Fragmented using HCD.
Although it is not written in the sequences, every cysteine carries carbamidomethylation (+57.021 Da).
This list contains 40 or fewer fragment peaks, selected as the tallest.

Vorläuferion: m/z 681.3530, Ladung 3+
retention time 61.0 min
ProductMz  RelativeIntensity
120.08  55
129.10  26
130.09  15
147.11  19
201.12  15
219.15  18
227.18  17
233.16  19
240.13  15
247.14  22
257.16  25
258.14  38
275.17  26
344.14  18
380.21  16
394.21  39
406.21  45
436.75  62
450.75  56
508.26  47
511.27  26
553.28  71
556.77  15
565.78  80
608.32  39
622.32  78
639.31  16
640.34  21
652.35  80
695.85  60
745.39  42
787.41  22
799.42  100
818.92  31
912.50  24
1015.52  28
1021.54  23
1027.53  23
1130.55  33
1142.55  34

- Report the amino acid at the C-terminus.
  Lysine (K).

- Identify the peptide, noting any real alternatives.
    PERKEFLDDLFVFMQK	firm, 99%

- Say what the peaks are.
    120.08 immonium F
  129.10 y1-H2O
  130.09 y1-NH3
  147.11 y1
  247.14 b4-H2O++
  257.16 y2-H2O
  258.14 y2-NH3
  275.17 y2
  344.14 internal-LDD
  394.21 b6++
  406.21 y3
  450.75 b7++
  508.26 b8++
  553.28 y4
  556.77 b9-H2O++
  565.78 b9++
  622.32 b10++
  640.34 b5
  652.35 y5
  695.85 b11++
  745.39 b12++
  787.41 b6
  799.42 y6
  818.92 b13++
  912.50 y7
  1015.52 b8
  1027.53 y8
  1130.55 b9
  1142.55 y9

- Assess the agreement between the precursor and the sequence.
  Error +1.4 ppm vs. calculated m/z 681.3520.

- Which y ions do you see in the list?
  y1, y2, y3, y4, y5, y6, y7, y8 and y9.